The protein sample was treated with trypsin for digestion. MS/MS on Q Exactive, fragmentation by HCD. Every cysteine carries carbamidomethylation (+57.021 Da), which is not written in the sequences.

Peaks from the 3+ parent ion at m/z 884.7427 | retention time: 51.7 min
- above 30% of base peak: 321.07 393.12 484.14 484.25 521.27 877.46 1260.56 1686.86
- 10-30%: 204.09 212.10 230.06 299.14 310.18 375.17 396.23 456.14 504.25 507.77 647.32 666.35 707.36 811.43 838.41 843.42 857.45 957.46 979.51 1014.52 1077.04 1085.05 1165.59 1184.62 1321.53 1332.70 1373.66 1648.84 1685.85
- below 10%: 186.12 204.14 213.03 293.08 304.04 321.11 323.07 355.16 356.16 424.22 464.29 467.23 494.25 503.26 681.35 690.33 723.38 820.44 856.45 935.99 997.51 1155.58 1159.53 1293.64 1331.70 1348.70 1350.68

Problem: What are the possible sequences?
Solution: CCYPNSGKPAADFGIHGLWPNYK - firm

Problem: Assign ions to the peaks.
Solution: y_2 at 310.18, y_3 at 424.22, y_4 at 521.27, y_5 at 707.36, y_6 at 820.44, y_7 at 877.46, y_8 at 1014.52, y_8++ at 507.77, y_10 at 1184.62, y_11 at 1331.70, y_11++ at 666.35, y_15 at 1685.85, y_15++ at 843.42, y_17++ at 935.99, y_18++ at 979.51, y_20++ at 1085.05, b_2 at 321.07, b_3 at 484.14, b_12 at 1321.53, y_4-H2O at 503.26, y_4-NH3 at 504.25, y_5-NH3 at 690.33, a_2 at 293.08, a_3 at 456.14, GK internal at 186.12, PN internal at 212.10, PNS internal at 299.14, PAAD internal at 355.16, PNSG internal at 356.16, YPN internal at 375.17, PNSGK internal at 484.25, HGLW internal at 494.25, y_15 13C at 1686.86